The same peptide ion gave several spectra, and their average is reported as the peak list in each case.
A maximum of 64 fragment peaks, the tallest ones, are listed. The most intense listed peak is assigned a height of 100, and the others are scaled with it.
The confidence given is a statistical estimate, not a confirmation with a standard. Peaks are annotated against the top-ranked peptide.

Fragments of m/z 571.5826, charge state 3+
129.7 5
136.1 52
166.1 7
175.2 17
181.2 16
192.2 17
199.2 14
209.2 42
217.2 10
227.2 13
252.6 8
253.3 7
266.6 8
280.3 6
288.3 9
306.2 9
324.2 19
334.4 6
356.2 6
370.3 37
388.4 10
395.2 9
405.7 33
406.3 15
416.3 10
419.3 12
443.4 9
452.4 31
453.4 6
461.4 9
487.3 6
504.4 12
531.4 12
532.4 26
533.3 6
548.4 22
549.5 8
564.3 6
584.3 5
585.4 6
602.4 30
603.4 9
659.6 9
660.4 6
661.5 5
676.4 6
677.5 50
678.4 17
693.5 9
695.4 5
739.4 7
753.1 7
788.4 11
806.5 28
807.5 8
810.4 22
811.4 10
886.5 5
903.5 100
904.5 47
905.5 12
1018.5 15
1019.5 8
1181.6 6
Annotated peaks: 136.1 is imm Y, 175.2 is y1, 181.2 is a2, 209.2 is b2, 280.3 is b3, 288.3 is y2, 395.2 is b4, 405.7 is b7²⁺, 419.3 is y3, 443.4 is y7-H2O²⁺, 452.4 is y7²⁺, 531.4 is y4-NH3, 532.4 is b5, 533.3 is b5+i, 548.4 is y4, 549.5 is y4+i, 677.5 is y5, 678.4 is y5+i, 695.4 is b6, 753.1 is y12²⁺, 788.4 is y6-H2O, 806.5 is y6, 807.5 is y6+i, 810.4 is b7, 811.4 is b7+i, 886.5 is y7-NH3, 903.5 is y7, 904.5 is y7+i, 1018.5 is y8, 1019.5 is y8+i, 1181.6 is y9
Peptide: AHADHYDPEEEMIR [0.99]
Mods: none
Molecular formula: C72H105N21O26S

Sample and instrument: The biological source of the sample is Zea mays. Which fragmentation method? HCD. MS2 resolution: low (0.5 m/z tolerance).